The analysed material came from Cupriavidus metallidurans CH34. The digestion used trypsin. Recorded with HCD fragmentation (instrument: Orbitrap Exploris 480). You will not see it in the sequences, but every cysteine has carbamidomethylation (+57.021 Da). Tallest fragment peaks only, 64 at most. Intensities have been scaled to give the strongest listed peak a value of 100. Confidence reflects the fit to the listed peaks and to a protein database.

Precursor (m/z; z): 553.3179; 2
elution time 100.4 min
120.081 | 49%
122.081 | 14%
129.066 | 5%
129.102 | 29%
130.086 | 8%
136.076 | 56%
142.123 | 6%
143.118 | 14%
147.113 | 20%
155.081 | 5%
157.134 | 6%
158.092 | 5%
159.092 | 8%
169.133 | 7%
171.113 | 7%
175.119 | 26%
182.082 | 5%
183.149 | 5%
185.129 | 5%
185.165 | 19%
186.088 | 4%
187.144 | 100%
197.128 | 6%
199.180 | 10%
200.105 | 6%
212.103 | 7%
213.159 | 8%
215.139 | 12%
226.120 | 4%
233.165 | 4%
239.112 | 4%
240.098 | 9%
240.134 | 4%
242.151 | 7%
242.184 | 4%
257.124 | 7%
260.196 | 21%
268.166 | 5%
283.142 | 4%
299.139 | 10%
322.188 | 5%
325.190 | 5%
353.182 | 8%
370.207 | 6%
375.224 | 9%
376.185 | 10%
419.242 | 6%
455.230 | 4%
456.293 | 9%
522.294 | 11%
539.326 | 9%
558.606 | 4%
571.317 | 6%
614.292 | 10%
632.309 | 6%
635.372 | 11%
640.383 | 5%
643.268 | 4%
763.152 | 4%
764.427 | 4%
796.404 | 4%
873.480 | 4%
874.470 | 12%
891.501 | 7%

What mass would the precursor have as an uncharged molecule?
Result 1104.621 Da; calc: (m/z − 1.00728) × 2.

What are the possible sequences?
TIQQLFDLK (99%)

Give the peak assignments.
187.144 is a2; 120.081 is immonium F; 129.102 is y1-H2O; 260.196 is y2; 147.113 is y1; 874.470 is y7-NH3; 215.139 is b2; 522.294 is y4; 635.372 is y5; 376.185 is int LFD; 375.224 is y3; 130.086 is y1-NH3; 891.501 is y7; 197.128 is b2-H2O; 370.207 is int IQQ; 325.190 is b3-H2O; 873.480 is y7-H2O; 242.184 is y2-H2O

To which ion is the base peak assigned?
The peak at m/z 187.144 is a2: the first 2 residues (TI), charge 1+, minus CO.

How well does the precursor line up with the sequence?
The mass error is +3.0 ppm, as the calculated m/z is 553.3162.

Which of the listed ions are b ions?
b2.